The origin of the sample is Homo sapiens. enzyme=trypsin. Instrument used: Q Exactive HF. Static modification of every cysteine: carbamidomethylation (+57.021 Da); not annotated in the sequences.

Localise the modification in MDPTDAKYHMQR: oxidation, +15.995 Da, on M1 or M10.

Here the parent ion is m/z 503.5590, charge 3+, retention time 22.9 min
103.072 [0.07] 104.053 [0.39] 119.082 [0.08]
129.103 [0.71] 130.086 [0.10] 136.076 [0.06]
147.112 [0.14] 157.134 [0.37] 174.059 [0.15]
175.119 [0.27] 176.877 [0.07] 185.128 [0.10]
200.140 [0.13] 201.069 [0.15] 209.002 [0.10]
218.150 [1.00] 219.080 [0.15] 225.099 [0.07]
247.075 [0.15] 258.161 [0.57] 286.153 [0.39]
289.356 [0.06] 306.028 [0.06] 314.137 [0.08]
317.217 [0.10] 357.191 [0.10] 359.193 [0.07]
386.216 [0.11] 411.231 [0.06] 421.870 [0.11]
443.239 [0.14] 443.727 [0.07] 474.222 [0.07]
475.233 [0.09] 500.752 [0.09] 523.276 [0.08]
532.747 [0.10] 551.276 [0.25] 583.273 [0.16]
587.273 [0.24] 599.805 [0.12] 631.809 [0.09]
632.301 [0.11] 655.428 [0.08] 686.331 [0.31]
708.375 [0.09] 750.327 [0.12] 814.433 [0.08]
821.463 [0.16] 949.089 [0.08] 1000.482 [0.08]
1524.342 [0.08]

The site is M10, and the peptide is written MDPTDAKYHM(+15.99)QR. Compatible with b(2) at 247.075, y(9)^2+ at 583.273 and y(4) at 587.273: M10. Not compatible: M1.

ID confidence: almost certain
Marked peaks: 175.119 (y(1)) | 587.273 (y(4)) | 750.327 (y(5)) | 475.233 (y(7)^2+) | 532.747 (y(8)^2+) | 583.273 (y(9)^2+) | 631.809 (y(10)^2+) | 247.075 (b(2)) | 286.153 (y(2)-17) | 386.216 (y(3)-64) | 523.276 (y(4)-64) | 814.433 (y(6)-64) | 443.239 (y(7)-64^2+) | 500.752 (y(8)-64^2+) | 551.276 (y(9)-64^2+) | 599.805 (y(10)-64^2+) | 219.080 (a(2)) | 314.137 (int DPT) | 104.053 (Imm-M) | 136.076 (Imm-Y)